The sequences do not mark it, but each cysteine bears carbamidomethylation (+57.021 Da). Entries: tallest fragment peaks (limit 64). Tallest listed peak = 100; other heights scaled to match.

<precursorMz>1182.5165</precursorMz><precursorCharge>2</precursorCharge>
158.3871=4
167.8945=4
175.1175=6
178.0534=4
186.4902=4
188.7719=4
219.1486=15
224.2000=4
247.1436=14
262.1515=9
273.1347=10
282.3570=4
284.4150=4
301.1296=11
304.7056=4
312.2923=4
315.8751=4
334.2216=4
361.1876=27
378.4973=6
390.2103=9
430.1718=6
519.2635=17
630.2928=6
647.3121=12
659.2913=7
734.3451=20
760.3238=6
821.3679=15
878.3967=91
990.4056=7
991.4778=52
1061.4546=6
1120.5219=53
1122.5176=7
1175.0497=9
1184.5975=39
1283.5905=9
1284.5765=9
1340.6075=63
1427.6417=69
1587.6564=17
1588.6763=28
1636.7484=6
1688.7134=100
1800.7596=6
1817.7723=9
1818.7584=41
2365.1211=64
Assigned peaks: 175.12 y(1) +R, 262.15 y(2) +S, 390.21 y(3) +Q, 647.31 y(6) +GAE, 734.35 y(7) +S, 821.37 y(8) +S, 878.40 y(9) +G, 991.48 y(10) +L, 1120.52 y(11) +E, 1283.59 y(12) +Y, 1340.61 y(13) +G, 1427.64 y(14) +S, 1587.66 y(15) +C, 1688.71 y(16) +T, 1817.77 y(17) +E, 247.14 b(2) +FV, 361.19 b(3) +N, 630.29 y(6)-NH3, 1800.76 y(17)-NH3, 659.29 b(5)-NH3, 760.32 b(6)-NH3, 219.15 a(2), 273.13 int. NW-CO, 301.13 int. NW, 430.17 int. NWE
Potential peptides:
1. FVNWETCSGYELGSSGAEQSR | high
Chemical formula: C100H146N28O37S; Theoretical neutral mass: 2363.0124 Da; Error: +2.5 ppm; Matched intensity: 69%; Bond coverage: 17 of 20; Protein: Nucleolar protein 11 (Nol11, Q8BJW5); Position in protein: 359-379; Protein's organism: Mus musculus; Order not fixed by the main ion series: F1-V2, G16-E18

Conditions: Sample organism: Mus musculus. Sample conditions: strain: EGFP-SSC cell line; material: spermatogonial stem cell lysate; treatment: H3K9me2 peptide bait; time: 48 h differentiation co-culture; extract: biotin-streptavidin peptide pull-down, on-bead digest. Proteins were cut into peptides with trypsin. MS instrument: Orbitrap Fusion Lumos. The software merged each recognised isotope cluster into one peak at charge 1.